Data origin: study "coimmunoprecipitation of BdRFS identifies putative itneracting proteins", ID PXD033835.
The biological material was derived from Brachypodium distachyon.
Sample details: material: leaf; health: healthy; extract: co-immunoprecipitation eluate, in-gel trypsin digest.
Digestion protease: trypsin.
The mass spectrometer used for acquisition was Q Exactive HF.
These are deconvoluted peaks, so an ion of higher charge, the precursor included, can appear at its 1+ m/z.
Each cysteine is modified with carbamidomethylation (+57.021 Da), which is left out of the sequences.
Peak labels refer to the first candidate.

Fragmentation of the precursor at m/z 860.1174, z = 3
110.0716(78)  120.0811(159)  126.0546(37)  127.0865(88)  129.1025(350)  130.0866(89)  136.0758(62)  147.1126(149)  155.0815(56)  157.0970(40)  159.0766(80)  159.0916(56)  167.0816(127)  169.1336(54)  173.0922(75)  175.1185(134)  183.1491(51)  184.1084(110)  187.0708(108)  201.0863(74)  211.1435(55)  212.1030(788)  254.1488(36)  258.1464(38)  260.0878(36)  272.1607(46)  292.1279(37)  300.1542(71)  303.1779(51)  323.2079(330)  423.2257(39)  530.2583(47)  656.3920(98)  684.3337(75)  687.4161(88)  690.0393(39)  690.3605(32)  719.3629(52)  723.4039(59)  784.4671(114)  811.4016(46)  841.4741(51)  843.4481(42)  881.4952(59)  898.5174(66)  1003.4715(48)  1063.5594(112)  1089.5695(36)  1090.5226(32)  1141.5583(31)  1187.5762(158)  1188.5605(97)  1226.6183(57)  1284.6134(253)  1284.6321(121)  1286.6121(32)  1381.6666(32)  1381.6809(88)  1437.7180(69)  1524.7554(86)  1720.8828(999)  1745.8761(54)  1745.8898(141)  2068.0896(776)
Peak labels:
- 120.08: F immonium
- 129.10: y1-H2O
- 130.09: y1-NH3
- 147.11: y1
- 159.08: a2
- 187.07: b2
- 258.15: y2-H2O
- 272.16: a3
- 300.15: b3
- 323.21: internal PPK
- 423.23: y3
- 530.26: internal PPSFT
- 684.33: y5
- 1090.52: y9
- 1187.58: y10
- 1284.63: y11
- 1381.68: y12
- 1745.89: y16
- 2068.09: y19
Possible peptides:
1. DAIPNPPKPPLGPPPSFTAFNFEK, 99%
Elemental formula: C123H180N28O33
Share of listed intensity explained: 38%
Protein: Uncharacterized protein (LOC100827162, I1HPE1)
Protein positions: 194-217
Organism: Brachypodium distachyon
Observed mass: 2577.330 Da
Residues the ladder does not order: D1-A2, P4-N5, P6-K8, P9-G12, S16-A19, F20-N21, F22-E23